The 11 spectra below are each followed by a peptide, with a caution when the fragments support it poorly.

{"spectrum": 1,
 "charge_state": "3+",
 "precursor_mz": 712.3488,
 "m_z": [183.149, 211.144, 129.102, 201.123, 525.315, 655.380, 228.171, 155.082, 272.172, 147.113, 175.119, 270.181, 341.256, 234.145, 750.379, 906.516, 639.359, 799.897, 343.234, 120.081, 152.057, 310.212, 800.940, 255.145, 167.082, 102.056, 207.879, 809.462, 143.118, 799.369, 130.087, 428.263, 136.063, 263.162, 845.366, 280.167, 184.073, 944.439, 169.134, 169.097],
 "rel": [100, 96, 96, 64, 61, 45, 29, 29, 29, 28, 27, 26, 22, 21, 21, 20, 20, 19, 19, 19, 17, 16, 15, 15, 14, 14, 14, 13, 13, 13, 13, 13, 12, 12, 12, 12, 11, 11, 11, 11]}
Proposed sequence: DIPLVSSSSSSRPS(ph)PPVQSK (35%); DIPLVS(ph)SSSSSRPSPPVQSK (15%); DIPLVSS(ph)SSSSRPSPPVQSK (10%); DIPLVSSSSSS(ph)RPSPPVQSK (10%)
These differ only in where the modification sits.
Fragment assignments (best match): 129.102: y1-H2O, 130.087: y1-NH3, 147.113: y1, 201.123: a2, 234.145: y2, 310.212: int(PLV), 655.380: y6, 750.379: y15-H3PO4 2+, 799.369: y15 2+, 799.897: y16-H3PO4 2+

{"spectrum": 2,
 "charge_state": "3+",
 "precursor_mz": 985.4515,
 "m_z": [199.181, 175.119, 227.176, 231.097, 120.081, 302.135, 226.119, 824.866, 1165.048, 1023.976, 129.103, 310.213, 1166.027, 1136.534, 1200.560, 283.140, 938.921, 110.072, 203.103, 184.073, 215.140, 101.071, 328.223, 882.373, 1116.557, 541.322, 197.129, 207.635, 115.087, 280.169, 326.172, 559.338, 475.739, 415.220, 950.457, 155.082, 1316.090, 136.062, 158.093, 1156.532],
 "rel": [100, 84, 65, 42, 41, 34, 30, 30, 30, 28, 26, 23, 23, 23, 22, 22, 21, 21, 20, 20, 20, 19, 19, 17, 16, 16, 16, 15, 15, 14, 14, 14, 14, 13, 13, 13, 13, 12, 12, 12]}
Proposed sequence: LLTEAGPQGLLDEQGEAS(ph)DFEDRIDR (90%)
Fragment assignments: 101.071: imm. Q, 120.081: imm. F, 155.082: int(GP), 158.093: y1-NH3, 175.119: y1, 197.129: int(LT-H2O), 199.181: a2, 203.103: int(TE-CO), 215.140: int(LT), 226.119: int(PQ), 227.176: b2, 231.097: int(TE), 280.169: y4 2+, 283.140: int(GPQ), 302.135: int(TEA), 310.213: b3-H2O, 328.223: b3, 415.220: int(LTEA), 475.739: y7 2+, 541.322: y4-H2O, 824.866: y14-H3PO4 2+, 882.373: y15-H3PO4 2+, 938.921: y16-H3PO4 2+, 1023.976: y18-H3PO4 2+, 1136.534: y20-H3PO4 2+, 1165.048: y21-H3PO4 2+, 1200.560: y22-H3PO4 2+

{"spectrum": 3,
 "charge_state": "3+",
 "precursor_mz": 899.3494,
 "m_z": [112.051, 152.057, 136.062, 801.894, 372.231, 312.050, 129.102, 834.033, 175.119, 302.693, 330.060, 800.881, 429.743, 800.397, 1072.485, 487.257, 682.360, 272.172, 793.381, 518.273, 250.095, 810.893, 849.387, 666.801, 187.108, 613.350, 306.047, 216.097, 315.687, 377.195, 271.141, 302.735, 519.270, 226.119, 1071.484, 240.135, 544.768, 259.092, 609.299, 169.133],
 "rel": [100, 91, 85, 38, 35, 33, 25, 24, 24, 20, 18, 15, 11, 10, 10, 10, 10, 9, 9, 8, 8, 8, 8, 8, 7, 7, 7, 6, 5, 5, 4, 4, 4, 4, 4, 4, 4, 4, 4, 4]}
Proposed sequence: S(ph)ASAEVRDS(ph)DADDEDDDLPTTRR (50%); SAS(ph)AEVRDS(ph)DADDEDDDLPTTRR (30%); S(ph)AS(ph)AEVRDSDADDEDDDLPTTRR (15%)
These differ only in where the modification sits.
Fragment assignments (best match): 175.119: y1, 315.687: y5 2+, 372.231: y6 2+, 429.743: y7 2+, 487.257: y8 2+, 544.768: y9 2+, 609.299: y10 2+, 613.350: y5-NH3, 666.801: y11 2+

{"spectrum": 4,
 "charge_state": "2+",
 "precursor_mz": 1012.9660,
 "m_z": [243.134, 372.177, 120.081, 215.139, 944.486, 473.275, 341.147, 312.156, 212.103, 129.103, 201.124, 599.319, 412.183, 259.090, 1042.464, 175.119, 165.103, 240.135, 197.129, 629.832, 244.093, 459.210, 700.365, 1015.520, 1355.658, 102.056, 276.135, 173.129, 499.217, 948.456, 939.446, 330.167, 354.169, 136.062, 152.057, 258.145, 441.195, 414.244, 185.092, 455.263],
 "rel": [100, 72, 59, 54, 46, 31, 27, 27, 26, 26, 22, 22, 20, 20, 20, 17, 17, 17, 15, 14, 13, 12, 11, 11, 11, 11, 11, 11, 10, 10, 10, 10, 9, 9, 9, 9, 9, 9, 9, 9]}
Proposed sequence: LEEISPNEAPFTGS(ph)PTQK (85%)
Fragment assignments: 102.056: imm. E, 120.081: imm. F, 129.103: y1-H2O, 173.129: int(IS-CO), 185.092: int(SP), 201.124: int(IS), 212.103: int(PN), 215.139: a2, 243.134: b2, 244.093: int(NE), 258.145: y2-NH3, 259.090: int(EE), 312.156: int(EIS-H2O), 330.167: int(EIS), 341.147: int(PNE), 354.169: b3-H2O, 372.177: b3, 412.183: int(PNEA), 455.263: y4-H2O, 459.210: int(EEIS), 473.275: y4, 599.319: y6-H3PO4, 700.365: y7-H3PO4, 944.486: y9-H3PO4, 1015.520: y10-H3PO4, 1042.464: y9, 1355.658: y13-H3PO4

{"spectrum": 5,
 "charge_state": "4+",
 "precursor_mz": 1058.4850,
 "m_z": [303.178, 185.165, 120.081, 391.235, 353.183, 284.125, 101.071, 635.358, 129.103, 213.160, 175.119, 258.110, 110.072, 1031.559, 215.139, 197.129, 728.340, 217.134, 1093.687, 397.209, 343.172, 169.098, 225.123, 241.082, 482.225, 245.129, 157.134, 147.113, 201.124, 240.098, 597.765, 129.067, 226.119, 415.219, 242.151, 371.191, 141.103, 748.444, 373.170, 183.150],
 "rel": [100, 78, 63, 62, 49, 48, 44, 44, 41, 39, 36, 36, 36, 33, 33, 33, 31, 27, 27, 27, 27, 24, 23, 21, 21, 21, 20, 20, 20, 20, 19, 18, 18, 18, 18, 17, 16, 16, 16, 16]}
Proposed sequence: IVDSVAPGDS(ph)ASHAGIES(ph)PSHSQLGGIQEVNPADIPFPFK (10%); IVDSVAPGDSASHAGIES(ph)PSHS(ph)QLGGIQEVNPADIPFPFK (10%); IVDSVAPGDSAS(ph)HAGIES(ph)PSHSQLGGIQEVNPADIPFPFK (10%); IVDSVAPGDSASHAGIES(ph)PS(ph)HSQLGGIQEVNPADIPFPFK (10%)
These differ only in where the modification sits.
Fragment assignments (best match): 101.071: imm. Q, 110.072: imm. H, 120.081: imm. F, 129.103: y1-H2O, 147.113: y1, 185.165: a2, 213.160: b2, 226.119: int(APG), 242.151: int(AGI), 284.125: int(PAD), 353.183: int(IQE-H2O), 371.191: int(IQE), 373.170: int(DSVA), 391.235: y3, 397.209: b4-H2O, 415.219: b4, 635.358: y5, 748.444: y6, 1031.559: y9

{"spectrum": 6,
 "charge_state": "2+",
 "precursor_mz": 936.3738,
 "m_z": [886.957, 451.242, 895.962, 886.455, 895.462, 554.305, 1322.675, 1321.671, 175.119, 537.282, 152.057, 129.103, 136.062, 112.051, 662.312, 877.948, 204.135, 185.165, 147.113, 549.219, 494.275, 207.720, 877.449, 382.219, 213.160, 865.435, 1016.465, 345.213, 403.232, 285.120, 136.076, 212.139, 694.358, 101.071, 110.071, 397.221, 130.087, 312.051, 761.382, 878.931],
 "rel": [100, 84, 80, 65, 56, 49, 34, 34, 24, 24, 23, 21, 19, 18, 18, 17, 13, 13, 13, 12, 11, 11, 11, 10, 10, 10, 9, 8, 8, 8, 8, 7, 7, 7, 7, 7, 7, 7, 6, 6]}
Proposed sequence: VLSQS(ph)YGS(ph)EVGSDAQGK (50%); VLS(ph)QSYGS(ph)EVGSDAQGK (20%); VLS(ph)QS(ph)YGSEVGSDAQGK (10%); VLSQS(ph)Y(ph)GSEVGSDAQGK (5%)
These differ only in where the modification sits.
Fragment assignments (best match): 101.071: imm. Q, 129.103: y1-H2O, 130.087: y1-NH3, 136.076: imm. Y, 147.113: y1, 185.165: a2, 204.135: y2, 213.160: b2, 403.232: y4, 662.312: y7, 761.382: y8, 1016.465: y11-H3PO4

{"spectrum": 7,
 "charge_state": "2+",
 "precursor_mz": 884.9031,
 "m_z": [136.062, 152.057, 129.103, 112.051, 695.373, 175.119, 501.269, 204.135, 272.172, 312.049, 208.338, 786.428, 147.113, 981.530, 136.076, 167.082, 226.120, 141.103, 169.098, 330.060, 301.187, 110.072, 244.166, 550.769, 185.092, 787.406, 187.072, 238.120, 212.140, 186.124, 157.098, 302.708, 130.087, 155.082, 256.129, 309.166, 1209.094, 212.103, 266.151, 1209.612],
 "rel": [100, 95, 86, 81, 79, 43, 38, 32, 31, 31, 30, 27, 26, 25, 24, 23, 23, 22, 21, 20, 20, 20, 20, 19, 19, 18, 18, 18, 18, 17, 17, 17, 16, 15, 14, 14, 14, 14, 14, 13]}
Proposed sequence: ADSSSELGTKPPS(ph)LDGK (85%)
Fragment assignments: 129.103: y1-H2O, 130.087: y1-NH3, 147.113: y1, 186.124: y2-H2O, 187.072: b2, 204.135: y2, 501.269: y5-H3PO4, 695.373: y7-H3PO4, 981.530: y10-H3PO4

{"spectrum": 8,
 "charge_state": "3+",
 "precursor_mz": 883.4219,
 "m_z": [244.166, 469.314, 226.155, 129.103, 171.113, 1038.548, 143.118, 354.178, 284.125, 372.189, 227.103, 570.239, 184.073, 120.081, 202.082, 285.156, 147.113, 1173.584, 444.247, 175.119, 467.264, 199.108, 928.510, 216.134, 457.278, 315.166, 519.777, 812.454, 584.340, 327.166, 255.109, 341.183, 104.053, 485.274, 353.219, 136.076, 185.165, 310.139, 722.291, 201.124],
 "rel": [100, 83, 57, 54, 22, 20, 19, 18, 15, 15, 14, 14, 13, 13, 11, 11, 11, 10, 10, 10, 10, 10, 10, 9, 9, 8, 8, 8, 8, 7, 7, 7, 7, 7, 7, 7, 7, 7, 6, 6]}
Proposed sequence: VANSIVSKEPADMST(ph)PELDDPKPK (65%); VANSIVSKEPADMS(ph)TPELDDPKPK (25%)
These differ only in where the modification sits.
Fragment assignments (best match): 104.053: imm. M, 129.103: y1-H2O, 143.118: a2, 147.113: y1, 171.113: b2, 184.073: int(NS-H2O), 199.108: int(EP-CO), 201.124: int(SI), 202.082: int(NS), 216.134: int(SK), 226.155: y2-H2O, 227.103: int(EP), 244.166: y2, 284.125: int(PAD), 285.156: b3, 315.166: int(NSI), 341.183: y6-H2O 2+, 354.178: b4-H2O, 372.189: b4, 444.247: int(VSKE), 457.278: a5, 467.264: b5-H2O, 469.314: y4, 485.274: b5, 519.777: y9 2+, 570.239: int(PELDD), 584.340: b6, 812.454: y7, 928.510: b9, 1038.548: y9

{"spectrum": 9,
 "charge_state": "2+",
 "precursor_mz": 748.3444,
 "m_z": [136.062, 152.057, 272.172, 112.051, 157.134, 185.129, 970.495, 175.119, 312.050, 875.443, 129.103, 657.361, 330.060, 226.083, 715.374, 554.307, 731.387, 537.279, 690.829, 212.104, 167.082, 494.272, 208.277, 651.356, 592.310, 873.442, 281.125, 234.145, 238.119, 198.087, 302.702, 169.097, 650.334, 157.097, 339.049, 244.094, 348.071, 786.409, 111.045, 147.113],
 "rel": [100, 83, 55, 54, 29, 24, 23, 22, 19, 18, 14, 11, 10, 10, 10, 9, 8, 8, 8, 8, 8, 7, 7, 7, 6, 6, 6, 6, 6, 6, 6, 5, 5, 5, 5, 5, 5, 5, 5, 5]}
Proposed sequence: ALENPSASTTAT(ph)PR (50%); ALENPSAS(ph)TTATPR (25%); ALENPSAST(ph)TATPR (10%); ALENPSASTT(ph)ATPR (10%)
These differ only in where the modification sits.
Fragment assignments (best match): 157.134: a2, 175.119: y1, 185.129: b2, 272.172: y2, 715.374: y7-H3PO4, 786.409: y8-H3PO4, 873.442: y9-H3PO4, 970.495: y10-H3PO4

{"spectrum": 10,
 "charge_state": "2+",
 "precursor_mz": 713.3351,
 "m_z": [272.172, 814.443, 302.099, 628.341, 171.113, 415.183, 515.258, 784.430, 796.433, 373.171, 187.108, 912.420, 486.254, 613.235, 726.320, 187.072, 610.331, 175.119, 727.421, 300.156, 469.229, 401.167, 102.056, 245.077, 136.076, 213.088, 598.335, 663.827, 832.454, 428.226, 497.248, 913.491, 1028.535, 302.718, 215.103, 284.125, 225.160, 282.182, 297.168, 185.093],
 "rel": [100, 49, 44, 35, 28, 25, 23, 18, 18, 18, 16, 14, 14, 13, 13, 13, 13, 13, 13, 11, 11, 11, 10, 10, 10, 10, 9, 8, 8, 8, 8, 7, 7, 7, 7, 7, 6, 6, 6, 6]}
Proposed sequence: IGEDVSVISSS(ph)PR (95%)
Fragment assignments: 102.056: imm. E, 171.113: b2, 175.119: y1, 187.072: int(GE), 187.108: int(VS), 215.103: int(DV), 245.077: int(ED), 272.172: y2, 300.156: b3, 302.099: int(GED), 401.167: int(GEDV), 415.183: b4, 428.226: y4-H3PO4, 497.248: y9-H2O 2+, 515.258: y5-H3PO4, 613.235: y5, 628.341: y6-H3PO4, 726.320: y6, 814.443: y8-H3PO4, 912.420: y8, 1028.535: y10-H3PO4

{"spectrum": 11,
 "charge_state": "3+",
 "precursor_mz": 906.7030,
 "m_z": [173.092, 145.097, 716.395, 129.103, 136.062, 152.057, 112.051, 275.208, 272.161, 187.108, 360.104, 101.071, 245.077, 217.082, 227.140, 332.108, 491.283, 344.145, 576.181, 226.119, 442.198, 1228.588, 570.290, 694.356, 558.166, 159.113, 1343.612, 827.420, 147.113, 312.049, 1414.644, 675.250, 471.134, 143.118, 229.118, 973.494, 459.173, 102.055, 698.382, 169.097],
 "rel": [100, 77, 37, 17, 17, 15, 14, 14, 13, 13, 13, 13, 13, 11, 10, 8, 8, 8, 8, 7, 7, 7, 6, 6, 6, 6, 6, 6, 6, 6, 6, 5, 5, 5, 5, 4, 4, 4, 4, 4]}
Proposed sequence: TAVSEDEDVEMADAS(ph)DEQPQTDKK (90%)
Fragment assignments: 101.071: imm. Q, 102.055: imm. E, 129.103: y1-H2O, 145.097: a2, 147.113: y1, 173.092: b2, 187.108: y3-NH3 2+, 217.082: int(SE), 226.119: int(QP), 229.118: int(VE), 245.077: int(ED), 272.161: b3, 275.208: y2, 332.108: int(SED), 344.145: int(EDV), 360.104: int(DED), 459.173: int(DEDV), 491.283: y4, 570.290: int(PQTDK), 698.382: y6-H2O, 716.395: y6, 827.420: y7-NH3, 973.494: y8, 1228.588: y11-H3PO4, 1343.612: y12-H3PO4, 1414.644: y13-H3PO4

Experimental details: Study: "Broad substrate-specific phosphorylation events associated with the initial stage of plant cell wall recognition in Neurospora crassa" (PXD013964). Sample from Neurospora crassa. Protein cleavage by trypsin. Mass spectrometer: Q Exactive.